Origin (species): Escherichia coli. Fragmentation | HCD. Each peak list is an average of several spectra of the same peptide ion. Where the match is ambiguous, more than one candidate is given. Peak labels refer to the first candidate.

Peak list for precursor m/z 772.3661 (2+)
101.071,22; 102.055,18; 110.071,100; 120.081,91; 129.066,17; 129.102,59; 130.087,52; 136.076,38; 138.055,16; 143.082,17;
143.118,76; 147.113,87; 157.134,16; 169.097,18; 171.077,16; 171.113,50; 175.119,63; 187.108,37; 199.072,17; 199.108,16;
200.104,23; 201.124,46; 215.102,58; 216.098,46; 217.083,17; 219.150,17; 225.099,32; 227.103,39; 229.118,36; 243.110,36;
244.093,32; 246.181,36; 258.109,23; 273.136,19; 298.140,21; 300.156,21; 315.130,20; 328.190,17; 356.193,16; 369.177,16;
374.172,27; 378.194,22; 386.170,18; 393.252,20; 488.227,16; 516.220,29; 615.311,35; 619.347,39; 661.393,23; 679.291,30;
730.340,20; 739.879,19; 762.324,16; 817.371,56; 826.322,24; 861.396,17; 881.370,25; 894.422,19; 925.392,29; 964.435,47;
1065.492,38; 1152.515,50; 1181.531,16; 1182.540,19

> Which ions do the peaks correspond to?
y1 +K (147.11) | y2 +V (246.18) | y3 +F (393.25) | y5 +PE (619.35) | b2 +TN (216.10) | b4 +YH (516.22) | b5 +Y (679.29) | b6 +M[+15.9949] (826.32) | b7 +V (925.39) | y1-H2O (129.10) | y1-NH3 (130.09) | b2-NH3 (199.07) | b6-CH4SO (762.32) | b7-CH4SO (861.40) | a4 (488.23) | internal PEF (374.17) | immonium E (102.06) | immonium H (110.07) | immonium F (120.08) | immonium Y (136.08)

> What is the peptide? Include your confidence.
TNYHYM[+15.9949]VPEFVK
Estimated confidence: very high, 99%
Other candidates: none found

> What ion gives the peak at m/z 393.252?
At m/z 393.252 the ion is y3, which denotes the last 3 residues (FVK), charge 1+.

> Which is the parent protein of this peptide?
5-methyltetrahydropteroyltriglutamate--homocysteine methyltransferase (metE, P25665), residues 121 to 132.

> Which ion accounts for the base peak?
m/z 110.071 = immonium H; the immonium ion of histidine.

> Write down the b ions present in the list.
b2, b4, b5, b6 and b7.